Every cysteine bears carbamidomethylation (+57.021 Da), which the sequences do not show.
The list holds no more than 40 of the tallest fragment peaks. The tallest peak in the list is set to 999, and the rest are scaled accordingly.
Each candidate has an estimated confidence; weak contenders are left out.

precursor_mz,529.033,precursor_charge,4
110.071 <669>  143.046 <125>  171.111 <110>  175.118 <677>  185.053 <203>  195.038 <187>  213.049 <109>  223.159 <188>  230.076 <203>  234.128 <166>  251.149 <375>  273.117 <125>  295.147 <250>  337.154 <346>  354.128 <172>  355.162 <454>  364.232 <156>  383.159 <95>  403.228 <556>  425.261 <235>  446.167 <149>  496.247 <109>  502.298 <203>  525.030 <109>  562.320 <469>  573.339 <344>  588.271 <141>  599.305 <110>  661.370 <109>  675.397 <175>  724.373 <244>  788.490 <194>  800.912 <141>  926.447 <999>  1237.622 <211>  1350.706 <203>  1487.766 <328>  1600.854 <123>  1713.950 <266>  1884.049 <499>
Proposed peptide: DNGLLLHIHRAM[+15.9949]H[+15.9949]AVIDR (confidence 35%); alternatively DNGLLLHIH[+15.9949]RAM[+15.9949]HAVIDR (confidence 35%)
Same sequence; the site is what is uncertain.
Fragment annotation, assuming the first:
y1 +R: 175.118
y3 +ID: 403.228
y4 +V: 502.298
y5 +A: 573.339
y10: 1237.622
y11 +I: 1350.706
y12 +H: 1487.766
y13 +L: 1600.854
y13^2+: 800.912
y14 +L: 1713.950
y16 +GL: 1884.049
b2 +DN: 230.076
y2-NH3: 273.117
y8-H2O: 926.447
b2-NH3: 213.049
b4-NH3: 383.159
b5-NH3: 496.247
int. GL: 171.111
int. LH: 251.149
int. LLH: 364.232
imm H: 110.071

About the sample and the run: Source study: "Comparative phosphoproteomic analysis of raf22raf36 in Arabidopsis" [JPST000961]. Species sampled: Arabidopsis thaliana. Enzyme used for proteolysis: trypsin. Recorded on TripleTOF 5600.